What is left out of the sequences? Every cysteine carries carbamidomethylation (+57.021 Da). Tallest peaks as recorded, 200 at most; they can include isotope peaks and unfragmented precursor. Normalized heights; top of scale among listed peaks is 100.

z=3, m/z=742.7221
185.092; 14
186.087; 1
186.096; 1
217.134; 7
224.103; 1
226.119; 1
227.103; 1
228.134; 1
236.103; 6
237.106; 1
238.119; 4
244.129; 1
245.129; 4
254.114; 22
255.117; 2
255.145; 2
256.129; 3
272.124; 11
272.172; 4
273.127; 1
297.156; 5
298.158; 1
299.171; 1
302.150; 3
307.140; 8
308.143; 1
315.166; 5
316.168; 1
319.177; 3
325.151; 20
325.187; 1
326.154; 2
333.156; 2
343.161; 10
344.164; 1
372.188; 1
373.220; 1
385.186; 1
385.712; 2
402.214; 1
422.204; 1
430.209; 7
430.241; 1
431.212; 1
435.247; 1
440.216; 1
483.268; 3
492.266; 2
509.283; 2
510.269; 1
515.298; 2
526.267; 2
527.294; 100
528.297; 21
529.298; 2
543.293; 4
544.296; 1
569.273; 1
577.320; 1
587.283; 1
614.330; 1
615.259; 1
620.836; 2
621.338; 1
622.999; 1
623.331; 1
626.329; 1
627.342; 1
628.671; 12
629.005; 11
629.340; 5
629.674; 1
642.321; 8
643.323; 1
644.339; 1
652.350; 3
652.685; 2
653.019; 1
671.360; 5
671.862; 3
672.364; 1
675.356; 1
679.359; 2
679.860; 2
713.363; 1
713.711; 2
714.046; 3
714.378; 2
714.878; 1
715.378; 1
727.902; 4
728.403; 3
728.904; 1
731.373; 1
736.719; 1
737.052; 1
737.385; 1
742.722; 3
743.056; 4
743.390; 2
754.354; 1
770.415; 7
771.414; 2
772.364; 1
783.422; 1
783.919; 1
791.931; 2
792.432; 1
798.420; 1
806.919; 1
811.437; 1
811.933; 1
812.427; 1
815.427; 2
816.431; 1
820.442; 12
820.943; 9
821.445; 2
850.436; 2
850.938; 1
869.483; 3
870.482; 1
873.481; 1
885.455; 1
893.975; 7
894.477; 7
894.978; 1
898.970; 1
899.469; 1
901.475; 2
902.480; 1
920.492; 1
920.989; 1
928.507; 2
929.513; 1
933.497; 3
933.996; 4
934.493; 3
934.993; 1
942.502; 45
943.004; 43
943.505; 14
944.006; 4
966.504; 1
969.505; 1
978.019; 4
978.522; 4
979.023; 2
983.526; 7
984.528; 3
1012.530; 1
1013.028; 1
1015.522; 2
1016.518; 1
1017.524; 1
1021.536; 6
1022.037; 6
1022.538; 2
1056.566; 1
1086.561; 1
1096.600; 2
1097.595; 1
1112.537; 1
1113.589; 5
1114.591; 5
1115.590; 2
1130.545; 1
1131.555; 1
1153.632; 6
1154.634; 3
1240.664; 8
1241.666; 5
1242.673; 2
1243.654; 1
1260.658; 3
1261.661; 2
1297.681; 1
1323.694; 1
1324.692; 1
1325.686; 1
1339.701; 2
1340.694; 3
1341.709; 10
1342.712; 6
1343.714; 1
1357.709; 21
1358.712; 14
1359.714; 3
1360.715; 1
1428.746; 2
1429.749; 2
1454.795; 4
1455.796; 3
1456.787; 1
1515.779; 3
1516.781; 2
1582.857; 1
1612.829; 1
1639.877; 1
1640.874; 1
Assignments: 272.17 (y2), 373.22 (y3), 430.24 (y4), 527.29 (y5), 642.32 (y6), 770.42 (y7), 385.71 (y7^2+), 869.48 (y8), 435.25 (y8^2+), 983.53 (y9), 492.27 (y9^2+), 1153.63 (y11), 577.32 (y11^2+), 1240.66 (y12), 620.84 (y12^2+), 1341.71 (y13), 671.36 (y13^2+), 1454.80 (y14), 727.90 (y14^2+), 1582.86 (y15), 791.93 (y15^2+), 1639.88 (y16), 820.44 (y16^2+), 893.98 (y17^2+), 942.50 (y18^2+), 978.02 (y19^2+), 652.35 (y19^3+), 1021.54 (y20^2+), 713.71 (y21^3+), 185.09 (b2), 272.12 (b3), 343.16 (b4), 440.22 (b5), 587.28 (b6), 772.36 (b8), 885.46 (b9), 1130.55 (b12), 850.44 (b17^2+), 898.97 (b18^2+), 255.15 (y2-NH3), 509.28 (y5-H2O), 510.27 (y5-NH3), 966.50 (y9-NH3), 1323.69 (y13-H2O), 1324.69 (y13-NH3), 783.42 (y15-NH3^2+), 811.44 (y16-H2O^2+), 811.93 (y16-NH3^2+), 933.50 (y18-H2O^2+), 934.00 (y18-NH3^2+), 969.51 (y19-NH3^2+), 1012.53 (y20-H2O^2+), 254.11 (b3-H2O), 325.15 (b4-H2O), 422.20 (b5-H2O), 569.27 (b6-H2O), 754.35 (b8-H2O), 1112.54 (b12-H2O), 244.13 (a3), 315.17 (a4), 736.72 (precursor-H2O^3+), 742.72 (precursor^3+), 186.09 (internal-GQ), 217.13 (internal-PF-CO), 228.13 (internal-LN), 238.12 (internal-PSA-H2O), 245.13 (internal-PF), 256.13 (internal-PSA), 299.17 (internal-GQL), 302.15 (internal-PFG), 316.17 (internal-APF), 333.16 (internal-FGQ), 372.19 (internal-SGLN), 430.21 (internal-PFGQ), 543.29 (internal-PFGQL), 644.34 (internal-PFGQLT), 186.10 (b2 M+1), 255.12 (b3-H2O M+1), 273.13 (b3 M+1), 326.15 (b4-H2O M+1), 344.16 (b4 M+1), 431.21 (internal-PFGQ M+1), 528.30 (y5 M+1), 529.30 (y5 M+2), 544.30 (internal-PFGQL M+1), 621.34 (y12^2+ M+1), 643.32 (y6 M+1), 652.69 (y19^3+ M+1), 653.02 (y19^3+ M+2), 671.86 (y13^2+ M+1), 672.36 (y13^2+ M+2), 714.05 (y21^3+ M+1), 714.38 (y21^3+ M+2), 728.40 (y14^2+ M+1), 728.90 (y14^2+ M+2), 737.05 (precursor-H2O^3+ M+1), 737.39 (precursor-H2O^3+ M+2), 743.06 (precursor^3+ M+1), 743.39 (precursor^3+ M+2), 771.41 (y7 M+1), 783.92 (y15-NH3^2+ M+1), 792.43 (y15^2+ M+1), 820.94 (y16^2+ M+1), 821.45 (y16^2+ M+2), 850.94 (b17^2+ M+1), 870.48 (y8 M+1), 894.48 (y17^2+ M+1), 894.98 (y17^2+ M+2), 899.47 (b18^2+ M+1), 934.49 (y18-NH3^2+ M+1), 934.99 (y18-NH3^2+ M+2), 943.00 (y18^2+ M+1), 943.51 (y18^2+ M+2), 944.01 (y18^2+ M+3), 978.52 (y19^2+ M+1), 979.02 (y19^2+ M+2), 984.53 (y9 M+1), 1013.03 (y20-H2O^2+ M+1), 1022.04 (y20^2+ M+1), 1022.54 (y20^2+ M+2), 1131.56 (b12 M+1), 1154.63 (y11 M+1), 1241.67 (y12 M+1), 1242.67 (y12 M+2), 1325.69 (y13-NH3 M+1), 1342.71 (y13 M+1), 1343.71 (y13 M+2), 1455.80 (y14 M+1), 1640.87 (y16 M+1)
Leading candidate: SPSAPFGQLTSGLNVKDPGTPR (prob. 99%)
Modifications: none | Molecular formula: C97H156N28O32 | Mass error: +0.2 ppm | Protein match: AMP-dependent synthetase/ligase domain-containing protein (CTHT_0028540, G0S7R4) | Location: 74-95 | Organism: Chaetomium thermophilum

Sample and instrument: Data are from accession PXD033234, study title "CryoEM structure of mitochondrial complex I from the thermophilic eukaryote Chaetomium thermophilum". Origin (species): Thermochaetoides thermophila. Proteolytic enzyme: trypsin. Note that the data were acquired on Orbitrap Fusion Lumos with HCD fragmentation.